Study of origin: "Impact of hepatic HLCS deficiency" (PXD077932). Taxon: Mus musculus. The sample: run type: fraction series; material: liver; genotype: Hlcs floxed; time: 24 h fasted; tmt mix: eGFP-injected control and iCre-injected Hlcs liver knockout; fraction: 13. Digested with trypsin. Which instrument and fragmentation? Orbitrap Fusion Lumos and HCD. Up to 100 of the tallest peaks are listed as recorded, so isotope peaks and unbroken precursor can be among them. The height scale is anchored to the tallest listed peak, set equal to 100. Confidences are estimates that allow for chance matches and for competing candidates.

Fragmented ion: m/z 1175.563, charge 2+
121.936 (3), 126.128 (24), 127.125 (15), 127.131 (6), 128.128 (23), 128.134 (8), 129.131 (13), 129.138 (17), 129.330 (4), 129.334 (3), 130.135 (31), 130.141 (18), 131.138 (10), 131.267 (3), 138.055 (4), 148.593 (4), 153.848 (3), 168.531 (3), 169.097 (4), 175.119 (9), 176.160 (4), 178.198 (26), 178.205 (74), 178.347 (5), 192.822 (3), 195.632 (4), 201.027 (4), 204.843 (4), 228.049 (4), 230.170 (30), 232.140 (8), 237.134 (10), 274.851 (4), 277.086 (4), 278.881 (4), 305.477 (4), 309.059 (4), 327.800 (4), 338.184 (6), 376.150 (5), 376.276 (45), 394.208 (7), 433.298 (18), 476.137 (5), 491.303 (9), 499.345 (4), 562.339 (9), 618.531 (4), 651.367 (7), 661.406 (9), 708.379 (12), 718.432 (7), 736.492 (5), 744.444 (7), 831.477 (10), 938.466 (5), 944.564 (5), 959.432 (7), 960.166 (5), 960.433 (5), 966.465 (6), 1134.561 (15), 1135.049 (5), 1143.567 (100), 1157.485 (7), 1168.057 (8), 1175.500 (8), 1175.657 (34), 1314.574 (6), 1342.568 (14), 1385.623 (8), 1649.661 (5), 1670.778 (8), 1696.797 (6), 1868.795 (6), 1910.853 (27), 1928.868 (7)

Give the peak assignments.
376.276 → y1
491.303 → y2
562.339 → y3
661.406 → y4
237.134 → b2
338.184 → b3
708.379 → b6
966.465 → b8
1342.568 → b11
744.444 → y5-CH4SO
831.477 → y6-CH4SO
944.564 → y7-CH4SO
1910.853 → b17-CH4SO
938.466 → a8
1314.574 → a11
1143.567 → precursor-CH4SO^2+
230.170 → whole tag
126.128 → reporter
127.125 → reporter
127.131 → reporter
128.128 → reporter
128.134 → reporter
129.131 → reporter
129.138 → reporter
130.135 → reporter
130.141 → reporter
131.138 → reporter

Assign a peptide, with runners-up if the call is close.
VHTVRDEEC[+57.0215]SELSM[+15.9949]VADK[+229.1629]
Assignment confidence: 0.99
Other contenders: n/a

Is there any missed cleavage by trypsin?
1 (after R5).

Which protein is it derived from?
Major urinary protein 17 (Mup17, B5X0G2), residues 74 to 91; number of other genes with the same peptide: 4.